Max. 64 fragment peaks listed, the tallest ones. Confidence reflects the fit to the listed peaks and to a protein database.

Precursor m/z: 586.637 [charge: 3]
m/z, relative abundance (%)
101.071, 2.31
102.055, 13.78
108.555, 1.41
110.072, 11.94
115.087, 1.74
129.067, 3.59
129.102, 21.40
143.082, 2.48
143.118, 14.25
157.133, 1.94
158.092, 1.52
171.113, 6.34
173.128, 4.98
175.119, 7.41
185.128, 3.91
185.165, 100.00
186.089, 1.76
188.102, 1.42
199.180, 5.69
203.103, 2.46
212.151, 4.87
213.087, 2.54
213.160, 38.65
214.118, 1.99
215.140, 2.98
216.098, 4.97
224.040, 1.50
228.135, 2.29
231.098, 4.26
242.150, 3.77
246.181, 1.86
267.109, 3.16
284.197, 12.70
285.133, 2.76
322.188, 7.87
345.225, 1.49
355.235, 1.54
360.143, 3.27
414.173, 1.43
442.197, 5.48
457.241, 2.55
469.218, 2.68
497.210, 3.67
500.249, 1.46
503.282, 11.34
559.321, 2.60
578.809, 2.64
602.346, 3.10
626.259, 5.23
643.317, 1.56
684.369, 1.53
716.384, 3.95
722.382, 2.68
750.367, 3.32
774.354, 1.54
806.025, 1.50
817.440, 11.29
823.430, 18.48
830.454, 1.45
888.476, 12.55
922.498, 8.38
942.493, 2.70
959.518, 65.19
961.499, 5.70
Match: AGLNTANGHVTYE[Methyl]AVAR
Posterior probability: 40%
Precursor neutral mass: 1756.889 Da
Labelled peaks:
m/z 101.071: a2
m/z 110.072: immonium H
m/z 129.067: b2
m/z 158.092: y1-17
m/z 175.119: y1
m/z 242.150: b3
m/z 345.225: y3
m/z 457.241: b5
m/z 559.321: y5
m/z 722.382: y6
m/z 750.367: y14-17^2+
m/z 823.430: y7
m/z 922.498: y8

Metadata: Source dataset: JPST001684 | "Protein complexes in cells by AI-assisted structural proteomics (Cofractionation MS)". Sampled organism(s): Bacillus subtilis subsp. subtilis str. 168. Sample details: strain: 168. Cleavage enzyme: trypsin. The measurements were made on Q Exactive.